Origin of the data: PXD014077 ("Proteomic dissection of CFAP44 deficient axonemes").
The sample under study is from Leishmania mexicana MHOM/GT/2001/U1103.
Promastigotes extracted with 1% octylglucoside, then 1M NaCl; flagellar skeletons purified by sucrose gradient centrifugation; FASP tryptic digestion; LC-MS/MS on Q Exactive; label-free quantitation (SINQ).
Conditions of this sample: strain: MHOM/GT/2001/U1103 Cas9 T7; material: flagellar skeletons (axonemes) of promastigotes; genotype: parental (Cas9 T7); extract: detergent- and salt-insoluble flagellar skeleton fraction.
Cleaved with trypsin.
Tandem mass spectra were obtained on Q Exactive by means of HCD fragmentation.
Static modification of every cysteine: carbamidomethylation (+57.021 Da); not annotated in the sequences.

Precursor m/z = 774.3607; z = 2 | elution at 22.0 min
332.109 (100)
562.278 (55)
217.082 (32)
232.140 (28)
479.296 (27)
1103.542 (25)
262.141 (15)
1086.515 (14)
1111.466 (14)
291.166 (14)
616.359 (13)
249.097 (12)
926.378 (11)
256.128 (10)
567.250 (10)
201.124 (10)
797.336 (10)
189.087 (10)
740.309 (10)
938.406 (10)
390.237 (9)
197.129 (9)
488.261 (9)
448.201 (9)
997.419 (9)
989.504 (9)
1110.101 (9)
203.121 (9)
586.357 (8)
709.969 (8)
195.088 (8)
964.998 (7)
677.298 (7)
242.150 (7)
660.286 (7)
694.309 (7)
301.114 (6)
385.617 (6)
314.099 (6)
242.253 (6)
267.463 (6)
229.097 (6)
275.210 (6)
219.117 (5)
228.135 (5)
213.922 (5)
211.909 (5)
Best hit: TDDINNMQHGFKK
Match probability: 90%
Other contenders: -
Molecular formula: C65H102N20O22S
Theoretical neutral mass: 1546.7198 Da
Cleavages seen: 7 of 12
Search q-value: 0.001
Protein match: Dynein heavy chain, cytoplasmic (LMXM_25_0980, E9AXH6)
Assignments: 332.109 b3, 217.082 b2, 479.296 y4, 1103.542 y9, 1086.515 y9-NH3, 616.359 y5, 189.087 a2, 989.504 y8, 314.099 b3-H2O, 275.210 y2